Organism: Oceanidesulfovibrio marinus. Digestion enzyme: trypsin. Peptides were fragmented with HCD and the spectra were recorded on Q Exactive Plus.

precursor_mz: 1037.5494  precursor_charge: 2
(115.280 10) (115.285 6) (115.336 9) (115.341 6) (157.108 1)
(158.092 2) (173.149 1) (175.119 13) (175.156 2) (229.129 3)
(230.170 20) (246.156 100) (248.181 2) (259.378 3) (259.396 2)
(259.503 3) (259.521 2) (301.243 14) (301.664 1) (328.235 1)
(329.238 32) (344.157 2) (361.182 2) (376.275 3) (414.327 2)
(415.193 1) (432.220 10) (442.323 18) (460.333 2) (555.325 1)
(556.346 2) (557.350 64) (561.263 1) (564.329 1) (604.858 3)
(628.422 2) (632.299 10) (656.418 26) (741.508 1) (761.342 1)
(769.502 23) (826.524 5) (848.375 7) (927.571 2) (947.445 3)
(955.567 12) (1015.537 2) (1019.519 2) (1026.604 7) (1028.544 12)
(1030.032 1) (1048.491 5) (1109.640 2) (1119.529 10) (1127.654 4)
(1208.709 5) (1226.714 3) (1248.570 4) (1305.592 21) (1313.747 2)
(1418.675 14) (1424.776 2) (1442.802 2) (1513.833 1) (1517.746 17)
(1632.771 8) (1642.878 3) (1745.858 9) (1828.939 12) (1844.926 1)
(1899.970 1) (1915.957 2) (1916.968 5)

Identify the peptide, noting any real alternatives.
  [TMT6plex]-VLDVLGEATVSEAEADAR [99%]

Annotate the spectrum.
157.108 y1-H2O | 158.092 y1-NH3 | 175.119 y1 | 229.129 y2-NH3 | 230.170 intact tag | 246.156 y2 | 301.243 a1 | 329.238 b1 | 344.157 y3-NH3 | 361.182 y3 | 414.327 a2 | 415.193 y4-NH3 | 432.220 y4 | 442.323 b2 | 557.350 b3 | 561.263 y5 | 628.422 a4 | 632.299 y6 | 656.418 b4 | 741.508 a5 | 761.342 y7 | 769.502 b5 | 826.524 b6 | 848.375 y8 | 927.571 a7 | 947.445 y9 | 955.567 b7 | 1026.604 b8 | 1028.544 p-H2O^2 | 1048.491 y10 | 1109.640 b9-H2O | 1119.529 y11 | 1127.654 b9 | 1208.709 b10-H2O | 1226.714 b10 | 1248.570 y12 | 1305.592 y13 | 1313.747 b11 | 1418.675 y14 | 1424.776 b12-H2O | 1442.802 b12 | 1513.833 b13 | 1517.746 y15 | 1632.771 y16 | 1642.878 b14 | 1745.858 y17 | 1828.939 b16 | 1899.970 b17